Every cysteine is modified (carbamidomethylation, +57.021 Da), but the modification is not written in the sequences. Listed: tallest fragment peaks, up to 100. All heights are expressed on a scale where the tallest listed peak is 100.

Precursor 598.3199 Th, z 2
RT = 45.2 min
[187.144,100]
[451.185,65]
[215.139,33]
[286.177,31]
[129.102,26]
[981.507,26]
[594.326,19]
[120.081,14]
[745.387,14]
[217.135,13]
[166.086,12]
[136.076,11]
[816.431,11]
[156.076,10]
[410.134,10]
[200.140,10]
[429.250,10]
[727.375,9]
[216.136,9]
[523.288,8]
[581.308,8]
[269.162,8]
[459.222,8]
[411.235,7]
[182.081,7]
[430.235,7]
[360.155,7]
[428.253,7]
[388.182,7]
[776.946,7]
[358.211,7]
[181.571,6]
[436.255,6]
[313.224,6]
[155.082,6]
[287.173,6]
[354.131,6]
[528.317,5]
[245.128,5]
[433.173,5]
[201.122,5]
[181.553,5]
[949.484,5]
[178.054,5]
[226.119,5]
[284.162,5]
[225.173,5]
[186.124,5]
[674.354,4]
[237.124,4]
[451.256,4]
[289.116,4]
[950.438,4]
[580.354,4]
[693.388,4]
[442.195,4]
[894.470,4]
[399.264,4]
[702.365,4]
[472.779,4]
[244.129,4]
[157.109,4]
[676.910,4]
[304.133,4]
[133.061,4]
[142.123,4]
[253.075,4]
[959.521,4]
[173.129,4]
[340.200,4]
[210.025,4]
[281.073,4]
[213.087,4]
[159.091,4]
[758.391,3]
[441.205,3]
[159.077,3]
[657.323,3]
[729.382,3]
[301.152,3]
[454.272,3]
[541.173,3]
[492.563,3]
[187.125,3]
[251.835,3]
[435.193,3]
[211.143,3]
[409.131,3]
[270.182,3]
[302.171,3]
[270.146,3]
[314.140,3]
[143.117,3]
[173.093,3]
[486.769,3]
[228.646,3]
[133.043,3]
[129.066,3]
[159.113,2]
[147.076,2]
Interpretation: TISSNVASKAAF
Certainty: 99%
Mods: none
Chemical formula: C52H86N14O18
Calculated mass: 1194.6245 Da
Mass error: +0.7 ppm
Bonds covered: 8 of 11
Measured neutral mass: 1194.625 Da
Fragment matches:
mz,ion
120.081,imm. F
166.086,y1
187.144,a2
215.139,b2
237.124,y2
269.162,int(ASK-H2O)
284.162,b3-H2O
287.173,int(ASK)
289.116,int(SSN)
301.152,int(SNV)
302.171,b3
358.211,int(ASKA)
388.182,int(SSNV)
436.255,y4
523.288,y5
594.326,y6
693.388,y7
894.470,y9
959.521,b10
981.507,y10

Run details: Origin (species): Homo sapiens. Protease for the digest: chymotrypsin. Which instrument and fragmentation? Orbitrap Eclipse and HCD.